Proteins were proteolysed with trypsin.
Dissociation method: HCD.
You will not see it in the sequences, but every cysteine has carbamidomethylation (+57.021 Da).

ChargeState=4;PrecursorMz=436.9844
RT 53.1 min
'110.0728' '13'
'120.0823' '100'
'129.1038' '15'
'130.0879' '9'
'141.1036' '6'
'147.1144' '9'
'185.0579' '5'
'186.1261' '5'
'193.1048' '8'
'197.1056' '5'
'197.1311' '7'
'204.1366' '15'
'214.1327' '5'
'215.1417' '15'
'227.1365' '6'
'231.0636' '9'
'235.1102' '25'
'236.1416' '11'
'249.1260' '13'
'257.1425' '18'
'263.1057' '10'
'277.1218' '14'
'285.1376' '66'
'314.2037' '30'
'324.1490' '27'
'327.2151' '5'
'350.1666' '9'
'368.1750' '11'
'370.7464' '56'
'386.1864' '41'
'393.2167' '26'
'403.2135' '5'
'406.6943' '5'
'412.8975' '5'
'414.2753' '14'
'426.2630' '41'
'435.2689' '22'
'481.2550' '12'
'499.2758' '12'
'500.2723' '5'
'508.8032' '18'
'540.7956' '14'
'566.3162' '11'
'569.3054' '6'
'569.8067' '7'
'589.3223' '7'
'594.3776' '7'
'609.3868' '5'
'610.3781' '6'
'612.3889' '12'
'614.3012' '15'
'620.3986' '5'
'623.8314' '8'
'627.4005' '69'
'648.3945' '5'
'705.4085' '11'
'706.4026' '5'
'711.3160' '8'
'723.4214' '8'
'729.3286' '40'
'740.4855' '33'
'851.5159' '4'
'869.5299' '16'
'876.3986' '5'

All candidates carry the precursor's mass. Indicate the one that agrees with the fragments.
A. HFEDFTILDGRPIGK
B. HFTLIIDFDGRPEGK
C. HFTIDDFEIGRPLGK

The peptide is HFTIDDFEIGRPLGK (C). For the b and y ions, the match counts are 6 for A, 6 for B and 18 for C.

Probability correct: 99%
Ion assignments: 147.1144 (y1), 204.1366 (y2), 414.2753 (y4), 627.4005 (y6), 314.2037 (y6++), 740.4855 (y7), 370.7464 (y7++), 869.5299 (y8), 435.2689 (y8++), 508.8032 (y9++), 566.3162 (y10++), 623.8314 (y11++), 285.1376 (b2), 386.1864 (b3), 499.2758 (b4), 614.3012 (b5), 729.3286 (b6), 876.3986 (b7), 129.1038 (y1-H2O), 130.0879 (y1-NH3), 186.1261 (y2-H2O), 610.3781 (y6-NH3), 851.5159 (y8-H2O), 426.2630 (y8-H2O++), 368.1750 (b3-H2O), 711.3160 (b6-H2O), 257.1425 (a2), 197.1311 (int(TI-H2O)), 214.1327 (int(GR)), 215.1417 (int(TI)), 231.0636 (int(DD)), 235.1102 (int(DF-CO)), 249.1260 (int(FT)), 263.1057 (int(DF)), 277.1218 (int(FE)), 327.2151 (int(IGR)), 110.0728 (Imm-H), 120.0823 (Imm-F)